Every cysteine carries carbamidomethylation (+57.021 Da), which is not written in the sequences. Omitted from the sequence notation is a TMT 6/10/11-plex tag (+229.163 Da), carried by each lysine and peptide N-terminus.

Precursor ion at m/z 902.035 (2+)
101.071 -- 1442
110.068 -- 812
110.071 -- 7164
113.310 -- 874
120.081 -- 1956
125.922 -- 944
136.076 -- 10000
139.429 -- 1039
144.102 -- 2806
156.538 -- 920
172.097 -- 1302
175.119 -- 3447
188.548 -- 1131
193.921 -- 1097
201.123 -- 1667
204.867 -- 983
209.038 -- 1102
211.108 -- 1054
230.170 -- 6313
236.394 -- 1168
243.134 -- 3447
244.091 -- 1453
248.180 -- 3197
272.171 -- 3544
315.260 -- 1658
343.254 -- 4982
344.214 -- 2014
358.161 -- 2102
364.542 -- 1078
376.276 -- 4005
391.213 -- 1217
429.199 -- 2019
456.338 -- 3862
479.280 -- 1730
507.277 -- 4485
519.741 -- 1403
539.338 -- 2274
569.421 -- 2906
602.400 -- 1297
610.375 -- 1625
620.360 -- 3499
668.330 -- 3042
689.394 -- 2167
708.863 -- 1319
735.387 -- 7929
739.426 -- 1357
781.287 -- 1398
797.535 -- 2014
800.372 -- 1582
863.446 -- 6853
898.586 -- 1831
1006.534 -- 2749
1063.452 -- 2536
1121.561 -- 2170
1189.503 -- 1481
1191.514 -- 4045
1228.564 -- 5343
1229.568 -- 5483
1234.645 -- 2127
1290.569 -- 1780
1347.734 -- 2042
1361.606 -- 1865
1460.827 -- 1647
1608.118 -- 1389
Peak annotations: y1 at 175.119; y9 at 1006.534; y10 at 1121.561; y11 at 1234.645; y12 at 1347.734; b1 at 343.254; b2 at 456.338; b3 at 569.421; b5 at 797.535; b6 at 898.586; a1 at 315.260; immonium Q at 101.071; tag ion at 230.170
Call: LLLLDTVTMQVTAR [99%]
Modifications: only the fixed ones
Monoisotopic mass: 1802.0538 Da
Explained intensity: 23%
Bond coverage: 7 of 13
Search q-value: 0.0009
Protein match: Coatomer subunit gamma (COPG1, A0ABI7WWD7)
Protein positions: 846-859
Stretches of unproven order: V7-A13

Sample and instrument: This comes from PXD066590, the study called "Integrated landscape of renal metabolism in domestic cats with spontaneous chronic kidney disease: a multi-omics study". The sample originates from Felis catus. Conditions of this sample: material: kidney medulla. Cleaved with trypsin. Run on Orbitrap Fusion Lumos.